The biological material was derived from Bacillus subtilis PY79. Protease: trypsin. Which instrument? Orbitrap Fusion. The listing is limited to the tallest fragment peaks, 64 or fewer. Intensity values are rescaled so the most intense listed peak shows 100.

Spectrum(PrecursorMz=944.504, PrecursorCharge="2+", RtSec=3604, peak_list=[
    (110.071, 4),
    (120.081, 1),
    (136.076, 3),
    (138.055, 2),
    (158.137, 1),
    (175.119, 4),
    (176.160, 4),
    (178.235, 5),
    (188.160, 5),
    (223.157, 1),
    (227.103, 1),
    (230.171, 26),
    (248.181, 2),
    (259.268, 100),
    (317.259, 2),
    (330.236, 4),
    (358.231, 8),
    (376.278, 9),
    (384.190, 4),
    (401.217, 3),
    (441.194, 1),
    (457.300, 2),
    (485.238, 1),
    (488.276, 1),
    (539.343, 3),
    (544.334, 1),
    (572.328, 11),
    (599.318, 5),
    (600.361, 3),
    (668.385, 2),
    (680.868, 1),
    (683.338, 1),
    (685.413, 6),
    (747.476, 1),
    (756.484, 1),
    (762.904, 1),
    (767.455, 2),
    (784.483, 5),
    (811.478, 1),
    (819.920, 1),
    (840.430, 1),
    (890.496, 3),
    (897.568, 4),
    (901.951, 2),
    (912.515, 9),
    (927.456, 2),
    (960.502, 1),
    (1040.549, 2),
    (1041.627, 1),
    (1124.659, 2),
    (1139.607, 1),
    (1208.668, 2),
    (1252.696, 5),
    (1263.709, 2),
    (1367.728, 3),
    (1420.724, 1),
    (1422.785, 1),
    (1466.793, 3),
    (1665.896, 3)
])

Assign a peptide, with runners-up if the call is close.
(tmt)-QVDLVLSGM(ox)TPTPER
ID confidence: 99%
Not ruled out: none in contention

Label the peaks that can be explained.
ion	m/z
y1	175.119
tag ion	230.171
a1	330.236
b1	358.231
y3-NH3	384.190
y3	401.217
b2	457.300
y4-NH3	485.238
a3	544.334
b3	572.328
y5	599.318
b4-NH3	668.385
y6-NH3	683.338
b4	685.413
a5	756.484
b5-NH3	767.455
b5	784.483
y8-CH4SO	840.430
b6	897.568
precursor-CH4SO^2+	912.515
y9-CH4SO	927.456
y10-CH4SO	1040.549
b8	1041.627
b9-CH4SO	1124.659
y11-CH4SO	1139.607
y12-CH4SO	1252.696
y13-CH4SO	1367.728
y14-CH4SO	1466.793

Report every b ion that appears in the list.
b1, b2, b3, b4, b5, b6 and b8.

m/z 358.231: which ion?
m/z 358.231 is labelled b1, which refers to the first residue (Q), charge 1+.